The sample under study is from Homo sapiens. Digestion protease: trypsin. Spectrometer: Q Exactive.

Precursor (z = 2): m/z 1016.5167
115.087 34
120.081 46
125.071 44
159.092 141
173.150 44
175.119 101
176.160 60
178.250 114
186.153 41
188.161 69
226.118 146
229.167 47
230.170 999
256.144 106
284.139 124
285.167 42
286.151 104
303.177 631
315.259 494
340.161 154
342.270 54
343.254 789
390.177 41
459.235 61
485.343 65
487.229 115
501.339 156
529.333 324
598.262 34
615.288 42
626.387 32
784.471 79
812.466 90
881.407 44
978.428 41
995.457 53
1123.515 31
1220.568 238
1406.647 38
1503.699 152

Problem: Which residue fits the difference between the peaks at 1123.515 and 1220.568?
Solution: Observed difference: 97.053. Matching residue: proline (P). Residue mass: 97.053.

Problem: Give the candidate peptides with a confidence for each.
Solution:
  [+229.1629]-LWPWPQNFQTSDQR, 0.99

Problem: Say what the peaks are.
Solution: Imm-F (120.08); Imm-W (159.09); y1+ (175.12); PQ internal (226.12); tag ion (230.17); WP-CO internal (256.14); WP internal (284.14); y2-H2O+ (285.17); y2-NH3+ (286.15); y2+ (303.18); a1+ (315.26); PQN internal (340.16); b1+ (343.25); QNF internal (390.18); y4-H2O+ (487.23); a2+ (501.34); b2+ (529.33); PQNFQ internal (615.29); b3+ (626.39); a4+ (784.47); b4+ (812.47); y7+ (881.41); y8-NH3+ (978.43); y8+ (995.46); y9+ (1123.52); y10+ (1220.57); y11+ (1406.65); y12+ (1503.70)